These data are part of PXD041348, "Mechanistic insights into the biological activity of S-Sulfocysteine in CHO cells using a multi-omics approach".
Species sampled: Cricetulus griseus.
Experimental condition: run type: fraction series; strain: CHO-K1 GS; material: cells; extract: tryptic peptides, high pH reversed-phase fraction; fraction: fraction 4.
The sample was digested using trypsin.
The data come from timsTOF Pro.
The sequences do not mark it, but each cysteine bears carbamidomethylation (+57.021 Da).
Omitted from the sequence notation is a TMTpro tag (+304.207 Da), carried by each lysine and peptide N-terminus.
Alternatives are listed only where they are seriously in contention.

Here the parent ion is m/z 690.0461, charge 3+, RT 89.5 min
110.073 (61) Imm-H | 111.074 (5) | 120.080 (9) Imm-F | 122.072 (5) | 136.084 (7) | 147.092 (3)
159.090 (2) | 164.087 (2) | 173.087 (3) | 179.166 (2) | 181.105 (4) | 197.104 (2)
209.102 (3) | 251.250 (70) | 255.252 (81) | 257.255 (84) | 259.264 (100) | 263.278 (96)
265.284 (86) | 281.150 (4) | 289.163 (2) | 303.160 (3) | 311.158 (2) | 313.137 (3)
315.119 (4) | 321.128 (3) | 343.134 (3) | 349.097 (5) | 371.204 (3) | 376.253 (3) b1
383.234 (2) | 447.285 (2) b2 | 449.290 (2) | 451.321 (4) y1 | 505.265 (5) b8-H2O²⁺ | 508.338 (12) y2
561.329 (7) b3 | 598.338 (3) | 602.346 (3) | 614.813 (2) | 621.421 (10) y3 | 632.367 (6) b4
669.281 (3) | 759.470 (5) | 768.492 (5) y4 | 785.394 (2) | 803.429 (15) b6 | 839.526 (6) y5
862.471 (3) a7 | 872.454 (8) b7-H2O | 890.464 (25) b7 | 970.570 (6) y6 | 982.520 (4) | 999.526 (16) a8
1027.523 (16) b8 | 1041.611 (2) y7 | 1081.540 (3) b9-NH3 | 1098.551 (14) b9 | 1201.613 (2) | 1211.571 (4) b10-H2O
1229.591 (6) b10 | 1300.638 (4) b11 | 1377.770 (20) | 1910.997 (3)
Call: AANAGNSHAMAFLGK
Assignment confidence: secure
Formula: C78[13C]14H148N22[15N]4O25S | Mass error: -0.8 ppm | Explained intensity: 28% | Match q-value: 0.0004 | Source protein: Protein sel-1 homolog 1 (Sel1l, G3HA80) | Protein's organism: Cricetulus griseus | Precursor neutral mass: 2067.116 Da | Peptide ends: one end was not made by the enzyme